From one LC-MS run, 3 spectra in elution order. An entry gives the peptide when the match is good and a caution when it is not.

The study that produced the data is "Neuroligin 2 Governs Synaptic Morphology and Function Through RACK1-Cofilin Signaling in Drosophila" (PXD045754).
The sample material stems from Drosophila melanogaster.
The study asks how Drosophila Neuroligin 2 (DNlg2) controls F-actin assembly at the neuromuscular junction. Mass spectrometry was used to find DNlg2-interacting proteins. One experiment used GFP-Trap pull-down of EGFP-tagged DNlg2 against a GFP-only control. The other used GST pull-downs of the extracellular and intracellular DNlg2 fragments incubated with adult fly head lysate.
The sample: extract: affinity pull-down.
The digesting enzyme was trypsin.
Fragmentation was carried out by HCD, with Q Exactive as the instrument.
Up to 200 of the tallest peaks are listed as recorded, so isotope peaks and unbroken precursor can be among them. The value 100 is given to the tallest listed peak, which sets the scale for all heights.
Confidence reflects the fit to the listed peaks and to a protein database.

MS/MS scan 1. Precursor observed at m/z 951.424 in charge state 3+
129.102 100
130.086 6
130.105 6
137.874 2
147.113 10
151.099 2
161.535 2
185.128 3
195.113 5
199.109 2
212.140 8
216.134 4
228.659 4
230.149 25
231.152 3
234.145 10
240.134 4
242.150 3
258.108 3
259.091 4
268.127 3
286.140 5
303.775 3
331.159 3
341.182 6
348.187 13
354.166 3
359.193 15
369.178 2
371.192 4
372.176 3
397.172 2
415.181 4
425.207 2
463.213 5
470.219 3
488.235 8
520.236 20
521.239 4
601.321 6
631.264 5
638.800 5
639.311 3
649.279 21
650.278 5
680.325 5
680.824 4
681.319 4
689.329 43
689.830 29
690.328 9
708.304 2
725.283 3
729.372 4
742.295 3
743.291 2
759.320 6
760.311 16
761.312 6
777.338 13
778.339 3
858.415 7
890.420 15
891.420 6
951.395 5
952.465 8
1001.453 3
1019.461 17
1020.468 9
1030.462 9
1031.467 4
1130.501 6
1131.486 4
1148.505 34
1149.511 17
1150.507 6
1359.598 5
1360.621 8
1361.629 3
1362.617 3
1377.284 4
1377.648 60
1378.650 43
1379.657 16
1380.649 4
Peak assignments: none made
Peptide call: no peptide assigned

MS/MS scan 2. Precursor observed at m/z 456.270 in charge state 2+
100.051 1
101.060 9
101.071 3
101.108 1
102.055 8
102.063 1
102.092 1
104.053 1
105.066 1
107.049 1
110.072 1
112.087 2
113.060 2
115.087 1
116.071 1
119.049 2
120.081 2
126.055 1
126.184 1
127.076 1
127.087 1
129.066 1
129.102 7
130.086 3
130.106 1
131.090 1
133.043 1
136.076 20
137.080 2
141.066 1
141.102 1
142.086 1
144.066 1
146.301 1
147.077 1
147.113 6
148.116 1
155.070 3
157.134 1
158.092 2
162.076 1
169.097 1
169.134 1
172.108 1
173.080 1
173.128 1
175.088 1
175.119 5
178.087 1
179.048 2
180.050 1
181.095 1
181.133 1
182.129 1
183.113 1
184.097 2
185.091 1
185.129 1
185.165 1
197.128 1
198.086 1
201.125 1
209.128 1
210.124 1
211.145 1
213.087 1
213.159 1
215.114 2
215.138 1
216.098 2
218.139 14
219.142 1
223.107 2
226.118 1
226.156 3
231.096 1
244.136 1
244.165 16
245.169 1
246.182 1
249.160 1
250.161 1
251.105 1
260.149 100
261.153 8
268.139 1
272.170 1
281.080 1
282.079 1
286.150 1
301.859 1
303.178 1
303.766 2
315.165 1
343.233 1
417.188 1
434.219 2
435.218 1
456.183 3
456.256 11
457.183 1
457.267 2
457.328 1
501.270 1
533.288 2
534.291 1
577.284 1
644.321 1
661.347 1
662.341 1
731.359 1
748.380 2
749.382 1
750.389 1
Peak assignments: none made
Peptide call: no peptide assigned

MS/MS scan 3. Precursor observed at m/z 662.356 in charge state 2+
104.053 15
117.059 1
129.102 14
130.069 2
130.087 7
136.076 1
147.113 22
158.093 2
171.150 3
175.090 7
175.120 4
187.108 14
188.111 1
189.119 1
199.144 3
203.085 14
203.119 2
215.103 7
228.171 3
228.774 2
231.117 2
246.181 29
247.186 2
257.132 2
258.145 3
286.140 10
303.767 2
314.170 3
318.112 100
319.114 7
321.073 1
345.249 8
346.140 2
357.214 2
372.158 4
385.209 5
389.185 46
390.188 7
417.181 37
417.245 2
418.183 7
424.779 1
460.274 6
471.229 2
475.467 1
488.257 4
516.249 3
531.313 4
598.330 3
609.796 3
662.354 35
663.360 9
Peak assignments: none made
Peptide call: unidentified